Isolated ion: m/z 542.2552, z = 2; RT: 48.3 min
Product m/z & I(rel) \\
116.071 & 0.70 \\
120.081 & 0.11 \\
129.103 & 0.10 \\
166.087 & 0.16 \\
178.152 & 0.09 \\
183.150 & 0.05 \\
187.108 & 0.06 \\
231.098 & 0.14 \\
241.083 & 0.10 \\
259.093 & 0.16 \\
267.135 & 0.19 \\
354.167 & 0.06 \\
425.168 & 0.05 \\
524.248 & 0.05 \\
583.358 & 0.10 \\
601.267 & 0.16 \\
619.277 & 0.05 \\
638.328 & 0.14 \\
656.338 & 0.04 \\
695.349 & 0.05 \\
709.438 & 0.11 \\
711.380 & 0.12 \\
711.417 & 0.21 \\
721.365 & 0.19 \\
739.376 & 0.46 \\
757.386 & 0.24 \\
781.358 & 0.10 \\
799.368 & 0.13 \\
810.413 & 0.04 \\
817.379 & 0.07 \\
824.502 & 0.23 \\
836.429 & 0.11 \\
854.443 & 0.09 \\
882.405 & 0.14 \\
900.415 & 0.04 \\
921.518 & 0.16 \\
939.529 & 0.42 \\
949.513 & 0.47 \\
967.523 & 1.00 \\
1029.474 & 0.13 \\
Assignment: EEKTMPTTF (confident, 98%)
Mods: none | Formula: C47H74N10O17S | Precursor error: +0.4 ppm | Explained intensity: 19% | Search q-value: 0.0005 | Protein match: Asparagine synthetase domain-containing protein 1 (ASNSD1, Q9NWL6) | Location: 359-367 | Precursor neutral mass: 1082.496 Da | Residues the ladder does not order: K3-M5, P6-T7
Fragment annotation: y2 at 267.135; y1 at 166.087; b2 at 259.093; b5-H2O at 601.267; a2 at 231.098; b7-H2O at 799.368; Imm-F at 120.081; b2-H2O at 241.083; b7 at 817.379; b5 at 619.277; b8-H2O at 900.415

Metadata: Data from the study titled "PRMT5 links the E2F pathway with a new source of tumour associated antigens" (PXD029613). Sample from Homo sapiens. Sample details: strain: HCT116; material: colon cancer cells. No digest: the peptides were measured without adding a protease. Instrument | Orbitrap Fusion Lumos.